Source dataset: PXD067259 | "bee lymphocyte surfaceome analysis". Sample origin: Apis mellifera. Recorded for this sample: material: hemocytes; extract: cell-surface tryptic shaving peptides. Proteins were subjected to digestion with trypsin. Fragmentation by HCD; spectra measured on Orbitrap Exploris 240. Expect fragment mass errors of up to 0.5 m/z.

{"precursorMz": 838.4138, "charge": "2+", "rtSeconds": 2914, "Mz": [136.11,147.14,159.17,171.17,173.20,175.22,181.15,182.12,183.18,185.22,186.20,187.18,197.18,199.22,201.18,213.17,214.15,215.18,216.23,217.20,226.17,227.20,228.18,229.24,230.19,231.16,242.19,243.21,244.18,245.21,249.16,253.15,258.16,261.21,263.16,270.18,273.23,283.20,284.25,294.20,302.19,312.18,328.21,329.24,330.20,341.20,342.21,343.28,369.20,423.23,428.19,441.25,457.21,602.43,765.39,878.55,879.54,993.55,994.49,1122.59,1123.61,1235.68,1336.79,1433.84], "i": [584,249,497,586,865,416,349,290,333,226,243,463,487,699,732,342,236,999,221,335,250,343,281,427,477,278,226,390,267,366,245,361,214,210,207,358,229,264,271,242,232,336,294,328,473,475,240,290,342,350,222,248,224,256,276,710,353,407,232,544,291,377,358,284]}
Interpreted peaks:
imm Y	136.11
y1	175.22
a2	215.18
b2-NH3	226.17
b2	243.21
a3	312.18
b4-H2O	423.23
b4	441.25
y4	602.43
y5	765.39
y6	878.55
y6 M+1	879.54
y7	993.55
y7 M+1	994.49
y8	1122.59
y8 M+1	1123.61
y9	1235.68
y10	1336.79
y11	1433.84
Assignment: ELPTLEDLYYTYR
Est. probability: 99%
Molecular formula: C78H114N16O25
Mass error: -0.6 ppm
Bonds covered: 9 of 12
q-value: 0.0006
Protein: Apolipophorins (LOC408961, A0A7M7SQ18)
Position in protein: 2791-2803
Protein's organism: Apis mellifera
Observed mass: 1674.813 Da